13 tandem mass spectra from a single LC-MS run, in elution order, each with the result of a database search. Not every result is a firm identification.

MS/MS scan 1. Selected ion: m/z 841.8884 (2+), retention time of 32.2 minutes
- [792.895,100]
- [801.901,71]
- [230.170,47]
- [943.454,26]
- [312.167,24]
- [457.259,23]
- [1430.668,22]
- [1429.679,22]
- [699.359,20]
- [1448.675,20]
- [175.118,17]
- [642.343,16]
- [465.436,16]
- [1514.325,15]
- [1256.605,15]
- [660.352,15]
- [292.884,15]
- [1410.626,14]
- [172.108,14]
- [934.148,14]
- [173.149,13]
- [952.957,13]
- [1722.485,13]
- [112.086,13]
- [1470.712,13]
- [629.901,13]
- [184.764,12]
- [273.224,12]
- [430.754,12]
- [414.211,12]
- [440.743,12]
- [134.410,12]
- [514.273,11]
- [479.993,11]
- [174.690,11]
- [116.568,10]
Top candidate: (+229.16)-T(+79.97)GSGQGPSSTGQPGR [0.45] or (+229.16)-TGS(+79.97)GQGPSSTGQPGR [0.40]
These differ only in where the modification sits.
Protein match: Protein AHNAK2 (AHNAK2, Q8IVF2)
Neutral mass: 1681.762 Da
Marked peaks (best match): 792.895 (parent-H3PO4 2+), 230.170 (tag ion), 943.454 (y10), 312.167 (y3-NH3), 457.259 (y4), 699.359 (b6-H3PO4), 175.118 (y1), 642.343 (b5-H3PO4), 1256.605 (b12-H3PO4), 112.086 (imm(R-NH3)), 514.273 (y5)

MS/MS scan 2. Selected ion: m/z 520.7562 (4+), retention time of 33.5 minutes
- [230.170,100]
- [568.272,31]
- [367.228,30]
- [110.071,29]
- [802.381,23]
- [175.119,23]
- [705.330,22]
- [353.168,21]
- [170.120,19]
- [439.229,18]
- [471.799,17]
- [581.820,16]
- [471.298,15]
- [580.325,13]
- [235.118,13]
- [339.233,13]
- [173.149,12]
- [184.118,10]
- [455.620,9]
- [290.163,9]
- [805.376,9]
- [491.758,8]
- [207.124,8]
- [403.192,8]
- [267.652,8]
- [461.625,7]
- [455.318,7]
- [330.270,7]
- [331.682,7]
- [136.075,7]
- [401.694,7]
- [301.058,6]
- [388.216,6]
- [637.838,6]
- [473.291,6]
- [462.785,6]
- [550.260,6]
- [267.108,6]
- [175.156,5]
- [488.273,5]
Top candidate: (+229.16)-HSS(+79.97)GQDK(+229.16)PHETYR [0.50] or (+229.16)-HS(+79.97)SGQDK(+229.16)PHETYR [0.45]
These differ only in where the modification sits.
Protein match: General transcription factor 3C polypeptide 1 (GTF3C1, Q12789)
Neutral mass: 2078.996 Da
Marked peaks (best match): 230.170 (tag ion), 568.272 (y4), 367.228 (b1), 110.071 (imm(H)), 802.381 (y6), 175.119 (y1), 705.330 (y5), 353.168 (y5 2+), 439.229 (y3), 580.325 (y7 2+), 235.118 (internal PH), 339.233 (a1), 184.118 (b1 2+), 207.124 (internal PH-CO), 455.318 (internal K(+229.16)P), 136.075 (imm(Y)), 401.694 (y6 2+), 637.838 (y8 2+), 473.291 (internal DK(+229.16)), 550.260 (y4-H2O), 267.108 (internal HE)

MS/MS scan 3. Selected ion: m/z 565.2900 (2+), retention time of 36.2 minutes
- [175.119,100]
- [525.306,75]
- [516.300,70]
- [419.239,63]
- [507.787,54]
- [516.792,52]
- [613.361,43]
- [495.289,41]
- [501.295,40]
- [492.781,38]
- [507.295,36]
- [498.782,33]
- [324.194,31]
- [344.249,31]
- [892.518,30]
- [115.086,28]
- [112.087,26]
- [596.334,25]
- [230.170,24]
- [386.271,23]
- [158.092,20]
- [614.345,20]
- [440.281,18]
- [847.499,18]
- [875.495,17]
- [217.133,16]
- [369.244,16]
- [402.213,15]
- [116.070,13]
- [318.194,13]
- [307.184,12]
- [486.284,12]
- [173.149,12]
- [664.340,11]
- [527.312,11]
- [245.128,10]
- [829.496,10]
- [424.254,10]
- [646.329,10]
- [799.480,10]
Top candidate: (+229.16)-RASS(+79.97)PFR [0.95]
Modified residues: a TMT 6/10/11-plex tag on the N-terminus and phosphorylation on S4
Bonds covered: 3 of 6
Protein match: Nucleolar and coiled-body phosphoprotein 1 (NOLC1, Q14978)
Neutral mass: 1128.565 Da
Residues the ladder does not order: A2-S4, P5-F6
Marked peaks: 175.119 (y1), 516.300 (parent-H3PO4 2+), 419.239 (y3), 613.361 (b4-H3PO4), 112.087 (imm(R-NH3)), 230.170 (tag ion), 386.271 (b1), 158.092 (y1-NH3), 440.281 (b2-NH3), 402.213 (y3-NH3), 307.184 (b4-H3PO4 2+), 527.312 (b3-NH3), 646.329 (y6-H3PO4)

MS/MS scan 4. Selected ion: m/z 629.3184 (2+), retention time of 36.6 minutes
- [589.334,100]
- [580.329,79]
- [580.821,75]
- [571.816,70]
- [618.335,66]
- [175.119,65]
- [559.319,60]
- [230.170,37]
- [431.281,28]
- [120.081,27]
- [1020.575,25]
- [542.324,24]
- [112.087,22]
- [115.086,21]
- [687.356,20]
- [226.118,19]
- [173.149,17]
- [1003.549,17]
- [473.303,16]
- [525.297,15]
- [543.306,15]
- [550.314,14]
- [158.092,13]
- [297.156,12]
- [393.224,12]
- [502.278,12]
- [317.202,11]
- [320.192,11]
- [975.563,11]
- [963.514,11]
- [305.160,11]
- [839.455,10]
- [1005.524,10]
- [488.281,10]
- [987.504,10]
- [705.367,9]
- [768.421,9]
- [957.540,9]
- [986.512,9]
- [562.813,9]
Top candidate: (+229.16)-SRS(+79.97)PQAFR [0.99]
Modified residues: a TMT 6/10/11-plex tag on the N-terminus and phosphorylation on S3
Bonds covered: 5 of 7
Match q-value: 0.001
Protein match: E3 ubiquitin-protein ligase RBBP6 (RBBP6, Q7Z6E9)
Neutral mass: 1256.622 Da
Residues the ladder does not order: P4-Q5, A6-F7
Marked peaks: 580.329 (parent-H3PO4 2+), 618.335 (y5), 175.119 (y1), 230.170 (tag ion), 120.081 (imm(F)), 542.324 (b3-H3PO4), 112.087 (imm(R-NH3)), 687.356 (y6-H3PO4), 473.303 (b2), 158.092 (y1-NH3), 297.156 (internal PQA), 393.224 (y3), 317.202 (b1), 320.192 (b4-H3PO4 2+), 305.160 (y2-NH3)

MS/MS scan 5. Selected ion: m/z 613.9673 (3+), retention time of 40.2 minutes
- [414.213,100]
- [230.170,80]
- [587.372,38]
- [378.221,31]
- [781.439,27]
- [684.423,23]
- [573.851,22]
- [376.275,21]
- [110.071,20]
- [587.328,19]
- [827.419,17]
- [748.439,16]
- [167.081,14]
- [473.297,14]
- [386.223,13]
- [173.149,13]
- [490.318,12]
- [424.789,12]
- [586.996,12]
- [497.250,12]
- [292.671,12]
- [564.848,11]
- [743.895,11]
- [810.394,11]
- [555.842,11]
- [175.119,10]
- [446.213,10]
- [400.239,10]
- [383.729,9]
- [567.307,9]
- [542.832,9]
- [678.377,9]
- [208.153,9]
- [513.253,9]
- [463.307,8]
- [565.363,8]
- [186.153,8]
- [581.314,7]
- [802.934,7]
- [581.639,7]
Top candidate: (+229.16)-SRS(+79.97)PHLDDC(+57.02)SK(+229.16) [0.75] or (+229.16)-S(+79.97)RSPHLDDC(+57.02)SK(+229.16) [0.05]
These differ only in where the modification sits.
Protein match: CASP8-associated protein 2 (CASP8AP2, Q9UKL3)
Neutral mass: 1838.880 Da
Marked peaks (best match): 230.170 (tag ion), 376.275 (y1), 110.071 (imm(H)), 473.297 (b2), 463.307 (y2), 581.314 (parent-H3PO4 3+)

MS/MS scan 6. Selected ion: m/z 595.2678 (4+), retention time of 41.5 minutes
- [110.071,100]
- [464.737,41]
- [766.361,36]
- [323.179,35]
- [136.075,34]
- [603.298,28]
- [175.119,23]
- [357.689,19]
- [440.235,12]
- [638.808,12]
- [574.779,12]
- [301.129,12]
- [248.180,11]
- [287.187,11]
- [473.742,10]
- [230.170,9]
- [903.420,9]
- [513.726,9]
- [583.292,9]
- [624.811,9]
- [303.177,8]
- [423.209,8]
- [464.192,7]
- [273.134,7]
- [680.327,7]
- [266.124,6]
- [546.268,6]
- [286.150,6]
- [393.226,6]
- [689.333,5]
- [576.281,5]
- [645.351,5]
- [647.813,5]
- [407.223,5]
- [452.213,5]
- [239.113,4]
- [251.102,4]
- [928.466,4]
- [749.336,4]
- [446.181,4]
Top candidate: (+229.16)-GRSDS(+79.97)VDYGQTHYYHQR [0.99]
Modified residues: a TMT 6/10/11-plex tag on the N-terminus and phosphorylation on S5
Bonds covered: 8 of 16
Protein match: Protein Smaug homolog 1 (SAMD4A, Q9UPU9)
Neutral mass: 2377.042 Da
Residues the ladder does not order: G1-D4, S5-D7, Y8-T11
Marked peaks: 110.071 (imm(H)), 464.737 (b7-H3PO4 2+), 766.361 (y5), 323.179 (b4 2+), 136.075 (imm(Y)), 603.298 (y4), 175.119 (y1), 357.689 (b5-H3PO4 2+), 440.235 (y3), 638.808 (b10-H3PO4 2+), 574.779 (b9-H3PO4 2+), 301.129 (internal HY), 230.170 (tag ion), 903.420 (y6), 513.726 (b7 2+), 303.177 (y2), 423.209 (y3-NH3), 464.192 (internal HYY), 273.134 (internal HY-CO), 266.124 (internal HQ), 546.268 (b8-H3PO4 2+), 286.150 (y2-NH3), 689.333 (b11-H3PO4 2+), 645.351 (b4), 407.223 (b6-H3PO4 2+), 452.213 (y6 2+), 239.113 (internal TH), 928.466 (b7-H3PO4), 749.336 (y5-NH3)

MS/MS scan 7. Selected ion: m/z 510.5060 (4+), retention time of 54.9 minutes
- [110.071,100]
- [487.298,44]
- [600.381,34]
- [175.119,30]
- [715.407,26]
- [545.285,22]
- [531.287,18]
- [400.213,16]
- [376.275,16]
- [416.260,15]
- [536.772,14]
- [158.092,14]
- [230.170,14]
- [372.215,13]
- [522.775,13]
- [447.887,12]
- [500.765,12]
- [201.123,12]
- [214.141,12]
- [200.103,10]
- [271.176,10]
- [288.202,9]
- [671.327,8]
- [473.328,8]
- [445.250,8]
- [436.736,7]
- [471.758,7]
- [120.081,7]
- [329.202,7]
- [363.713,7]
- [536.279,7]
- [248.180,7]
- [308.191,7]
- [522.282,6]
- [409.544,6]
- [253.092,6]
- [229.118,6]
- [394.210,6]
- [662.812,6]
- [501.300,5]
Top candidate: (+229.16)-RDRS(+79.97)FSEHDLAQLR [0.85] or (+229.16)-RDRSFS(+79.97)EHDLAQLR [0.15]
These differ only in where the modification sits.
Modified residues: a TMT 6/10/11-plex tag on the N-terminus and phosphorylation on S4
Bonds covered: 8 of 13
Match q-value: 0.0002
Protein match: Protein spire homolog 2 (SPIRE2, Q8WWL2)
Neutral mass: 2037.995 Da
Residues the ladder does not order: R1-D2, S4-H8
Marked peaks (best match): 110.071 (imm(H)), 487.298 (y4), 600.381 (y5), 175.119 (y1), 715.407 (y6), 545.285 (b7-H3PO4 2+), 416.260 (y3), 158.092 (y1-NH3), 230.170 (tag ion), 201.123 (internal DL-CO), 200.103 (internal AQ), 271.176 (y2-NH3), 288.202 (y2), 671.327 (b9-H3PO4 2+), 120.081 (imm(F)), 329.202 (b3 2+), 363.713 (b4-H3PO4 2+), 253.092 (internal HD), 229.118 (internal DL), 501.300 (b2)

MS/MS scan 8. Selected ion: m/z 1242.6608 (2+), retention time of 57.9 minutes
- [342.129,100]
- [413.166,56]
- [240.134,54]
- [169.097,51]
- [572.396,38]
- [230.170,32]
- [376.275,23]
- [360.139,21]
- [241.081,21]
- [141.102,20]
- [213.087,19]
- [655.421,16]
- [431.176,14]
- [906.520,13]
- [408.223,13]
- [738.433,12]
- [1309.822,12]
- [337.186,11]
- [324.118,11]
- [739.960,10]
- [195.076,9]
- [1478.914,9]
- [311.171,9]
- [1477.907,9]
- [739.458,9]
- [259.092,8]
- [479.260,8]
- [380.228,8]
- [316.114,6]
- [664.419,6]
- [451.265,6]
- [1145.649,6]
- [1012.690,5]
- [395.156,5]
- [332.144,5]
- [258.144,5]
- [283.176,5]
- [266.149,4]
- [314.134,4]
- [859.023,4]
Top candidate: (+42.01)-SETAPAAPAAPAPAEK(+229.16)T(+79.97)PVK(+229.16) [0.99]
Modified residues: acetylation on the N-terminus, a TMT 6/10/11-plex tag on K16, phosphorylation on T17 and a TMT 6/10/11-plex tag on K20
Bonds covered: 5 of 19
Protein match: Histone H1.4 (H1-4, P10412)
Neutral mass: 2483.307 Da
Residues the ladder does not order: S1-E2, P5-T17, P18-V19
Marked peaks: 342.129 (b3-H2O), 413.166 (b4-H2O), 240.134 (internal APA), 169.097 (internal AP), 572.396 (y3), 230.170 (tag ion), 376.275 (y1), 360.139 (b3), 241.081 (b2-H2O), 141.102 (internal AP-CO), 431.176 (b4), 408.223 (internal PAAPA), 1309.822 (y8-H3PO4), 337.186 (internal PAAP), 739.960 (y10-H3PO4 2+ iso1), 1478.914 (y10-H3PO4 iso1), 311.171 (internal APAA), 1477.907 (y10-H3PO4), 739.458 (y10-H3PO4 2+), 259.092 (b2), 479.260 (internal PAAPAA), 1012.690 (y5-H3PO4), 332.144 (a3), 266.149 (internal PAP), 859.023 (y13-H3PO4 2+)

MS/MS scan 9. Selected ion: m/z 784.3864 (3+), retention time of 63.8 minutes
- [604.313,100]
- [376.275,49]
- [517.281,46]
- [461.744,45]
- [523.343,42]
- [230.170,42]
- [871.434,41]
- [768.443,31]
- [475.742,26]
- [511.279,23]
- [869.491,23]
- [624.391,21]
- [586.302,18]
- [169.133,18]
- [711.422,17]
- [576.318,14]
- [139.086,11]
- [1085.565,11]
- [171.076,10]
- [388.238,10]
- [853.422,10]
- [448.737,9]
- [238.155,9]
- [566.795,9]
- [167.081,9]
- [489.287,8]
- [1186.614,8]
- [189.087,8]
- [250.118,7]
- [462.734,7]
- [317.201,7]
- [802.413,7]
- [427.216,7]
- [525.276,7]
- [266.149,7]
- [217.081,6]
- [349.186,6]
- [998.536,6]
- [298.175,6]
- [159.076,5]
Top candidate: (+229.16)-SAESPTS(+79.97)PVTSETGSTFK(+229.16) [0.95]
Modified residues: a TMT 6/10/11-plex tag on the N-terminus, phosphorylation on S7 and a TMT 6/10/11-plex tag on K18
Bonds covered: 14 of 17
Protein match: A-kinase anchor protein 12 (AKAP12, Q02952)
Neutral mass: 2350.137 Da
Residues the ladder does not order: P5-T6, S7-V9
Marked peaks: 604.313 (b4), 376.275 (y1), 517.281 (b3), 523.343 (y2), 230.170 (tag ion), 871.434 (b7-H3PO4), 768.443 (y5), 869.491 (y6), 624.391 (y3), 586.302 (b4-H2O), 711.422 (y4), 576.318 (a4), 1085.565 (y8), 171.076 (internal TS-H2O), 388.238 (b2), 489.287 (a3), 1186.614 (y9), 189.087 (internal TS), 317.201 (b1), 802.413 (b6), 217.081 (internal ES), 998.536 (y7), 298.175 (internal PVT), 159.076 (internal TG)

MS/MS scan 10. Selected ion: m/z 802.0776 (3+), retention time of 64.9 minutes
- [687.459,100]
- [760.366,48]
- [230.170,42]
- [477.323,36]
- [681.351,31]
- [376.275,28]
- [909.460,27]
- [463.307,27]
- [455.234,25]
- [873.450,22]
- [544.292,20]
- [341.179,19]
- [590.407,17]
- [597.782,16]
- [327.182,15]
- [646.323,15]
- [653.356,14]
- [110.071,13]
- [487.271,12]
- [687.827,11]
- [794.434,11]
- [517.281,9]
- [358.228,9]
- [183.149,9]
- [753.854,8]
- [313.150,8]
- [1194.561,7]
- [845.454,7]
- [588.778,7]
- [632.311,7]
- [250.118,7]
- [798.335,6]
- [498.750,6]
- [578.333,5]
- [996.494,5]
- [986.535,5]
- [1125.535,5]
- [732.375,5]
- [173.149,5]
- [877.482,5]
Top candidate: (+229.16)-QEGHLDSES(+79.97)PTNIPLTK(+229.16) [0.98]
Modified residues: a TMT 6/10/11-plex tag on the N-terminus, phosphorylation on S9 and a TMT 6/10/11-plex tag on K17
Bonds covered: 12 of 16
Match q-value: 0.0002
Protein match: Pleckstrin homology domain-containing family G member 2 (PLEKHG2, Q9H7P9)
Neutral mass: 2403.211 Da
Residues the ladder does not order: S9-I13
Marked peaks: 687.459 (y4), 230.170 (tag ion), 477.323 (y2), 681.351 (b4), 376.275 (y1), 909.460 (b6), 455.234 (b6 2+), 544.292 (b3), 341.179 (b4 2+), 590.407 (y3), 597.782 (b9-H3PO4 2+), 653.356 (a4), 110.071 (imm(H)), 487.271 (b2), 794.434 (b5), 358.228 (b1), 753.854 (b12-H3PO4 2+), 313.150 (internal PTN), 1194.561 (b9-H3PO4), 498.750 (b7 2+), 996.494 (b7), 1125.535 (b8)

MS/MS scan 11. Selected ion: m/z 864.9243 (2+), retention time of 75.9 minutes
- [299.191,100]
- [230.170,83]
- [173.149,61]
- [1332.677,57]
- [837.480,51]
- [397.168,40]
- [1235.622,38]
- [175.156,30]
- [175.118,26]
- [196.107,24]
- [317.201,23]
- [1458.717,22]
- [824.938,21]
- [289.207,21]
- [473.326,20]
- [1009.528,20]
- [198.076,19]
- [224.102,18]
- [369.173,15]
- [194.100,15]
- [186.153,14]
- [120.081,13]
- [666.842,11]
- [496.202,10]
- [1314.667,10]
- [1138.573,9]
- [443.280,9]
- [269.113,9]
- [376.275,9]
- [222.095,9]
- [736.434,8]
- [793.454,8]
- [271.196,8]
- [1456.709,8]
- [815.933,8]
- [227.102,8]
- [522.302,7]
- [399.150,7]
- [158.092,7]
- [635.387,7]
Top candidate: (+229.16)-S(+79.97)PPEGDTTLFLSR [0.99]
Modified residues: a TMT 6/10/11-plex tag on the N-terminus and phosphorylation on S1
Bonds covered: 9 of 12
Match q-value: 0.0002
Protein match: Death-inducer obliterator 1 (DIDO1, Q9BTC0)
Neutral mass: 1727.834 Da
Residues the ladder does not order: G5-D6, F10-S12
Marked peaks: 230.170 (tag ion), 1332.677 (y12), 837.480 (y7), 397.168 (b1), 1235.622 (y11), 175.118 (y1), 1009.528 (y9), 369.173 (a1), 120.081 (imm(F)), 666.842 (y12 2+), 496.202 (internal PPEGD), 1314.667 (y12-H2O), 1138.573 (y10), 736.434 (y6), 815.933 (parent-H3PO4 2+), 522.302 (y4), 399.150 (internal PEGD), 158.092 (y1-NH3), 635.387 (y5)

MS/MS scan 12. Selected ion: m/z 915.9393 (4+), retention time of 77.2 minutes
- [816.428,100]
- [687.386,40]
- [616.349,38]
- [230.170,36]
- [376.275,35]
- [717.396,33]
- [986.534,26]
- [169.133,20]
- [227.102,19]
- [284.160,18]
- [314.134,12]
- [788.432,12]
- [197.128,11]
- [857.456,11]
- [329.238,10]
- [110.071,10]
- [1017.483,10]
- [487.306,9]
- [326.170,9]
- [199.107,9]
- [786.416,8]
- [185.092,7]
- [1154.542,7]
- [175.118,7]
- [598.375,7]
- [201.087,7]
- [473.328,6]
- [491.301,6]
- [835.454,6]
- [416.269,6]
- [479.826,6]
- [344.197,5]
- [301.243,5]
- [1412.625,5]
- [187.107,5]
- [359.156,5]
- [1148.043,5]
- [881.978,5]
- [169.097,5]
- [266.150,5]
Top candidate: (+229.16)-VSAEAEVAPVSPEVTQEVVEEHC(+57.02)AS(+79.97)PEDK(+229.16) [0.99]
Modified residues: a TMT 6/10/11-plex tag on the N-terminus, carbamidomethylation on C23, phosphorylation on S25 and a TMT 6/10/11-plex tag on K29
Bonds covered: 10 of 28
Protein match: Microtubule-associated protein 1B (MAP1B, P46821)
Neutral mass: 3659.728 Da
Residues the ladder does not order: V7-A8, P9-S25, P26-E27
Marked peaks: 816.428 (b6), 687.386 (b5), 616.349 (b4), 230.170 (tag ion), 376.275 (y1), 717.396 (y4), 986.534 (b8), 169.133 (internal PV-CO), 227.102 (internal PE), 284.160 (internal PVS), 314.134 (internal SPE), 788.432 (a6), 197.128 (internal PV), 857.456 (y6-H3PO4), 329.238 (b1), 110.071 (imm(H)), 1017.483 (y7-H3PO4), 487.306 (b3), 326.170 (internal PEV), 199.107 (internal PE-CO), 786.416 (y5-H3PO4), 185.092 (internal SP), 1154.542 (y8-H3PO4), 201.087 (internal AE), 491.301 (y2), 416.269 (b2), 301.243 (a1), 1412.625 (y10-H3PO4), 187.107 (internal VS), 359.156 (internal TQE), 169.097 (internal AP), 266.150 (internal PVS-H2O)

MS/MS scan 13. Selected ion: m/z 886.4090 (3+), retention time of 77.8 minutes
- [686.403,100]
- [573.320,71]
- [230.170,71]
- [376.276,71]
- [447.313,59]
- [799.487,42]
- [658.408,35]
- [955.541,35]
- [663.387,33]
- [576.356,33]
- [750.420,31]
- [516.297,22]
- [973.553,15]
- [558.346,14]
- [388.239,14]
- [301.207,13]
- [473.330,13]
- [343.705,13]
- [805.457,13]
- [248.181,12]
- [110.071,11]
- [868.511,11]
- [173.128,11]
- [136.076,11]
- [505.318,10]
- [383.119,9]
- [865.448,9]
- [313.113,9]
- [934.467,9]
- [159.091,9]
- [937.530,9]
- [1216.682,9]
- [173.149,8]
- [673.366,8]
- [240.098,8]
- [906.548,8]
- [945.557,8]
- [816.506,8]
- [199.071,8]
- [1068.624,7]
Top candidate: (+229.16)-ASQGLLSSIENS(+79.97)ES(+79.97)DSSEAK(+229.16) [0.85] or (+229.16)-ASQGLLSS(+79.97)IENSES(+79.97)DSSEAK(+229.16) [0.05]
These differ only in where the modification sits.
Modified residues: a TMT 6/10/11-plex tag on the N-terminus, phosphorylation on S12, phosphorylation on S14 and a TMT 6/10/11-plex tag on K20
Bonds covered: 13 of 19
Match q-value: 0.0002
Protein match: Telomere-associated protein RIF1 (RIF1, Q5UIP0)
Neutral mass: 2656.205 Da
Residues the ladder does not order: I9-S14
Marked peaks (best match): 686.403 (b5), 573.320 (b4), 230.170 (tag ion), 376.276 (y1), 447.313 (y2), 799.487 (b6), 658.408 (a5), 955.541 (b8-H2O), 663.387 (y4), 576.356 (y3), 750.420 (y5), 516.297 (b3), 973.553 (b8), 558.346 (y3-H2O), 388.239 (b2), 301.207 (b1), 868.511 (b7-H2O), 865.448 (y6), 934.467 (y7-H3PO4), 945.557 (a8), 1068.624 (b9-H2O)

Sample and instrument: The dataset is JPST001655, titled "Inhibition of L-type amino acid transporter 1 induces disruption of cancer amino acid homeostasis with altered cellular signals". The biological source of the sample is Homo sapiens. Conditions of this sample: material: biliary tract cancer cells; strain: KKU-100; time: 15 min; extract: Fe(III)-IMAC phosphopeptide enrichment. Protease used: trypsin. The data come from Q Exactive.